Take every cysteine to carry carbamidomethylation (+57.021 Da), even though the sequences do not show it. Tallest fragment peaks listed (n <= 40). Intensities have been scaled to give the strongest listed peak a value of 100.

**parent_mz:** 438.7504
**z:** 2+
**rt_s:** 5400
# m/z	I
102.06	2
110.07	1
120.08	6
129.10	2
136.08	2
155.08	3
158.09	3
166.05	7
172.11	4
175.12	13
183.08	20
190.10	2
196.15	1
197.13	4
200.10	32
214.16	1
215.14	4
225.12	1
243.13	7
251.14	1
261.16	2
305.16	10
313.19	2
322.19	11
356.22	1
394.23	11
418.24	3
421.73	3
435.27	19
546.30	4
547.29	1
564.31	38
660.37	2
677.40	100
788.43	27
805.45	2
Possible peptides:
* AQLEIFR (prob. 99%)
Mods: none
Calculated monoisotopic mass: 875.4865 Da
Explained intensity: 92%
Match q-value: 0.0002
Protein: Protein PET100, mitochondrial (PET100, P38958)
Taxon: Saccharomyces cerevisiae
Observed mass: 875.486 Da
Labelled peaks: {"E immonium": 102.06, "F immonium": 120.08, "y(1)-NH3+": 158.09, "a(2)+": 172.11, "y(1)+": 175.12, "b(2)-NH3+": 183.08, "b(2)+": 200.10, "LE-CO internal": 215.14, "LE-H2O internal": 225.12, "LE internal": 243.13, "IF internal": 261.16, "y(2)-NH3+": 305.16, "b(3)+": 313.19, "y(2)+": 322.19, "y(6)-H2O++": 394.23, "y(3)-NH3+": 418.24, "y(3)+": 435.27, "y(4)-H2O+": 546.30, "y(4)-NH3+": 547.29, "y(4)+": 564.31, "y(5)-NH3+": 660.37, "y(5)+": 677.40, "y(6)-NH3+": 788.43, "y(6)+": 805.45}

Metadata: The analysed material came from Saccharomyces cerevisiae. Experimental condition: material: mitochondria. Proteins were proteolysed with trypsin. Instrument of acquisition: Orbitrap Exploris 480.